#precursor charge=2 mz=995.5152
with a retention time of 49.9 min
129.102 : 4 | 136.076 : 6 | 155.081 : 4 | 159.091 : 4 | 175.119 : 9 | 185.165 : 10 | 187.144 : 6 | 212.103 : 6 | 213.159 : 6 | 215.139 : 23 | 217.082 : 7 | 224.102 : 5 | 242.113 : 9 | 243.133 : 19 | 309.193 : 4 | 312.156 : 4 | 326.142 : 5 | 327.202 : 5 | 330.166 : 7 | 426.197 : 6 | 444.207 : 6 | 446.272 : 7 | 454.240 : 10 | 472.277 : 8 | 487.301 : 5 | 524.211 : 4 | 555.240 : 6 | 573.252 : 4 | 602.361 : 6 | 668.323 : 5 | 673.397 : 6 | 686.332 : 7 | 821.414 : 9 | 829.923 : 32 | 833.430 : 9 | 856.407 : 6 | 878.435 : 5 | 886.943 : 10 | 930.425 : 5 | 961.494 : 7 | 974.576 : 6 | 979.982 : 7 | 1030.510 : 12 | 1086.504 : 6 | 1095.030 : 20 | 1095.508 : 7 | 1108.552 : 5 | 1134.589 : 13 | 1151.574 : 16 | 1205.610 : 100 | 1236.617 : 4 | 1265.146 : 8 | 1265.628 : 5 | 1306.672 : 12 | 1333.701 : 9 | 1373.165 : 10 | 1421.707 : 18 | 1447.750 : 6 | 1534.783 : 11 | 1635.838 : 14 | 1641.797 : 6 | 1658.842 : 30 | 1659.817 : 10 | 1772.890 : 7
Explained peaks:
155.081	b2
175.119	y1
224.102	b3-H2O
242.113	b3
312.156	int TLD-H2O
330.166	int TLD
487.301	y4
974.576	y9
1134.589	y10
1205.610	y11
1306.672	y12
1421.707	y13
1534.783	y14
1635.838	y15
ID: GPSITLDTAC(cam)SSSLLALQR
Probability correct: 99%
Formula: C83H144N24O30S | Theoretical neutral mass: 1989.0201 Da | Precursor mass error: -2.1 ppm | Explained intensity: 33% | Cleavages seen: 11 of 18 | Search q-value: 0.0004 | Taxon: Bos taurus | Precursor neutral mass: 1989.016 Da

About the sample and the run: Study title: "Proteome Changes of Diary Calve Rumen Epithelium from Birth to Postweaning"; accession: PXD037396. Sample origin: Bos taurus. The study follows how the rumen epithelium of dairy calves changes in protein make-up from birth to after weaning. Male Holstein calves were sampled at day 0, 30, 60 and 90 of age, five per age. Their rumen epithelium was profiled by label-free shotgun proteomics. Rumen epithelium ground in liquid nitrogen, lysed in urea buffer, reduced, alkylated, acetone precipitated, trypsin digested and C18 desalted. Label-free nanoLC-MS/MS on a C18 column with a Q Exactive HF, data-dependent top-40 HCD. Sample conditions: strain: Holstein; material: rumen epithelium. Proteins were proteolysed with trypsin. Fragmentation: HCD; instrument: Q Exactive HF.